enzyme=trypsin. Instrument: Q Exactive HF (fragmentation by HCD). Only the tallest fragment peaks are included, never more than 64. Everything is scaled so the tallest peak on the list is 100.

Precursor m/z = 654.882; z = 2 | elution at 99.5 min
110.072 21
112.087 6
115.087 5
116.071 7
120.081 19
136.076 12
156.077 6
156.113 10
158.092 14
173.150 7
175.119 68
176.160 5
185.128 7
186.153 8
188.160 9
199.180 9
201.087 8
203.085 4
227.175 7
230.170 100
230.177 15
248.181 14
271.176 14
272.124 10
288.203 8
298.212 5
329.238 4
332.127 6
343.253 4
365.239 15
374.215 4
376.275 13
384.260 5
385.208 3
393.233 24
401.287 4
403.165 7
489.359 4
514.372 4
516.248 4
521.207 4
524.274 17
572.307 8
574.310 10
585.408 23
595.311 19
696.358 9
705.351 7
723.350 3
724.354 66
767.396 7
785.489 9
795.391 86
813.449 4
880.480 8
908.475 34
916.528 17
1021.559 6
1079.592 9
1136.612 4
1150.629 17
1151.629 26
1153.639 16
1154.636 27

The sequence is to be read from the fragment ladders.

Since the precursor at m/z 654.882 has charge 2+, its neutral mass is 1307.749 Da.

From the C-terminus, the y series, with water plus one proton (19.018) as its origin:
y1 175.119: +156.101 = R
y2 288.203: +113.084 = L/I
y3 401.287: +113.084 = L/I
y4 514.372: +113.085 = L/I
y5 585.408: +71.036 = A
y7 785.489: +200.081 = a gap that could be A + E
y8 916.528: +131.039 = M
The whole peptide (MH+) lies 392.23 above the last y ion, matching Y with the terminal +229.16

b ladder from the N-terminus, baseline proton = 1.007:
b1 393.233: +392.226 = Y with the terminal +229.16
b2 524.274: +131.041 = M
b3 595.311: +71.037 = A
b4 724.354: +129.043 = E
b5 795.391: +71.037 = A
b6 908.475: +113.084 = L/I
b7 1021.559: +113.084 = L/I
MH+ minus water minus the last b ion: 269.19 = a gap that could be L/I + R

We match the spectrum to [TMT6plex]-YMAEALLLR, calculated mass 1307.747 Da. The ladders do not distinguish L from I.

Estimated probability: 0.99
Annotation:
175.119: y1
288.203: y2
401.287: y3
514.372: y4
585.408: y5
785.489: y7
916.528: y8
393.233: b1
524.274: b2
595.311: b3
724.354: b4
795.391: b5
908.475: b6
1021.559: b7
158.092: y1-NH3
271.176: y2-NH3
384.260: y3-NH3
365.239: a1
696.358: a4
767.396: a5
880.480: a6
185.128: int(AL)
199.180: int(LL-CO)
201.087: int(AE)
203.085: int(MA)
227.175: int(LL)
272.124: int(AEA)
298.212: int(ALL)
332.127: int(MAE)
385.208: int(AEAL)
403.165: int(MAEA)
112.087: imm. R-NH3
136.076: imm. Y
230.170: intact tag